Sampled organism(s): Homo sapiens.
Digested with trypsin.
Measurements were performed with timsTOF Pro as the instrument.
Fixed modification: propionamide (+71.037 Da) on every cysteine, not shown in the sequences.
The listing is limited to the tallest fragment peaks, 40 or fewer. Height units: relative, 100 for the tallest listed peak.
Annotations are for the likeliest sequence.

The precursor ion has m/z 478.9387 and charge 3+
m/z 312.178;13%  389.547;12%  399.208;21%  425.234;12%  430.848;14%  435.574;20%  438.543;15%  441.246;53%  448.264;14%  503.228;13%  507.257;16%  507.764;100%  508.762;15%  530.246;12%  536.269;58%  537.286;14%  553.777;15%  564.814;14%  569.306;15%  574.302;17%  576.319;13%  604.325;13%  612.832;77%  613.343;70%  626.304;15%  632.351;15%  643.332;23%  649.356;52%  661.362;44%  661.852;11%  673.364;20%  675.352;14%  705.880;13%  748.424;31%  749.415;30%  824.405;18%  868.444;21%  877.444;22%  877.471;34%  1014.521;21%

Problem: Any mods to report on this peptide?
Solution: None to report.

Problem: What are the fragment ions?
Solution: y2 +HR (312.178), y3 +S (399.208), y4 +H (536.269), y5 +I (649.356), y6 +V (748.424), y7 +E (877.471), y8 +H (1014.521), y8 2+ (507.764), y10 2+ +PI (612.832), y11 2+ +P (661.362), y11 3+ (441.246), y10-NH3 2+ (604.325), internal-PPIHE (574.302), internal-PPIHEV (673.364)

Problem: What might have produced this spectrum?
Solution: LPPIHEVIHSHR - near certain